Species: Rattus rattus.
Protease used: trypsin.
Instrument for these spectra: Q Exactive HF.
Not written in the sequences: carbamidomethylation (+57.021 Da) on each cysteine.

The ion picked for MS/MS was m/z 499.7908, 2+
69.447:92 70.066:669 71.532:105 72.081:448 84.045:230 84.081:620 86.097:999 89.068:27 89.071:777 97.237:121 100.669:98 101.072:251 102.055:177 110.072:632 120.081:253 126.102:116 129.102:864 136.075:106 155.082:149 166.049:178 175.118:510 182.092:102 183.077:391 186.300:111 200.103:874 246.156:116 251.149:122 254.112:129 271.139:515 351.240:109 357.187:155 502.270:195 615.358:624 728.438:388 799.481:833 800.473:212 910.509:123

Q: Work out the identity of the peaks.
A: L/I immonium = 86.097; b2+ = 200.103; y7+ = 799.481; y5+ = 615.358; b3+ = 271.139; y1+ = 175.118; b2-NH3+ = 183.077; y6+ = 728.438; Q immonium = 101.072; Q-NH3 immonium = 84.045; y4+ = 502.270; y3-NH3+ = 357.187; b3-NH3+ = 254.112; y8-NH3+ = 910.509; y2+ = 246.156; b2-H2O+ = 182.092

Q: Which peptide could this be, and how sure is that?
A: AQAILQQAR - 0.99

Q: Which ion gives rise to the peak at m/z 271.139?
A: The identity of the m/z 271.139 peak is b3+: the first 3 residues (AQA), charge 1+.